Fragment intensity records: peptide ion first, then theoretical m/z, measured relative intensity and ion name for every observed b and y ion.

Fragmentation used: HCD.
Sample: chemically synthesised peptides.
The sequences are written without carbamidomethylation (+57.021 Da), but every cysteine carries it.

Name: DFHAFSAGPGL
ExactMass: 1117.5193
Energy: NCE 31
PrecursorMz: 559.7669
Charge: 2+
m/z | intensity | Ion
---: | ---: | ---:
132.102 | 0.120 | y1
189.123 | 0.050 | y2
263.103 | 0.020 | b2
286.176 | 1.000 | y3
343.198 | 0.290 | y4
400.162 | 0.340 | b3
414.235 | 0.030 | y5
417.182 | 0.040 | b8²⁺
471.199 | 0.370 | b4
494.220 | 0.040 | b10²⁺
501.267 | 0.040 | y6
618.267 | 0.240 | b5
648.335 | 0.030 | y7
705.299 | 0.160 | b6
776.336 | 0.090 | b7
833.358 | 0.710 | b8
987.432 | 0.170 | b10
1003.500 | 0.030 | y10
END

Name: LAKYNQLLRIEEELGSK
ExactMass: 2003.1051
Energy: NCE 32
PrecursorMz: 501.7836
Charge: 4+
m/z | intensity | Ion
---: | ---: | ---:
147.113 | 0.220 | y1
185.128 | 0.470 | b2
202.629 | 0.030 | y4²⁺
234.145 | 0.170 | y2
291.166 | 0.530 | y3
295.668 | 0.020 | b5²⁺
359.698 | 0.030 | b6²⁺
404.250 | 0.350 | y4
405.252 | 0.060 | b10³⁺
530.785 | 0.130 | y9²⁺
533.293 | 0.130 | y5
550.832 | 0.030 | b9²⁺
587.327 | 0.860 | y10²⁺
590.330 | 0.100 | b5
607.335 | 0.120 | y15³⁺
631.014 | 0.150 | y16³⁺
643.869 | 1.000 | y11²⁺
662.336 | 0.110 | y6
671.896 | 0.050 | b11²⁺
707.899 | 0.440 | y12²⁺
718.388 | 0.100 | b6
736.417 | 0.060 | b12²⁺
904.462 | 0.040 | y8
END

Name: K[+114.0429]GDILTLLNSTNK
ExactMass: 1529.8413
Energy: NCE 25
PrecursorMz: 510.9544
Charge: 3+
m/z | intensity | Ion
---: | ---: | ---:
147.113 | 0.020 | y1
261.156 | 0.060 | y2
282.143 | 0.010 | y5²⁺
321.184 | 0.030 | b5²⁺
338.685 | 0.120 | y6²⁺
362.203 | 0.070 | y3
371.708 | 0.120 | b6²⁺
395.227 | 0.090 | y7²⁺
415.194 | 0.040 | b3
428.250 | 0.070 | b7²⁺
445.751 | 0.070 | y8²⁺
449.235 | 0.200 | y4
484.792 | 0.030 | b8²⁺
528.278 | 0.390 | b4
563.278 | 1.000 | y5
585.330 | 0.020 | b10²⁺
641.362 | 0.410 | b5
676.362 | 0.910 | y6
742.409 | 0.600 | b6
789.446 | 0.320 | y7
855.493 | 0.580 | b7
890.494 | 0.290 | y8
968.578 | 0.030 | b8
END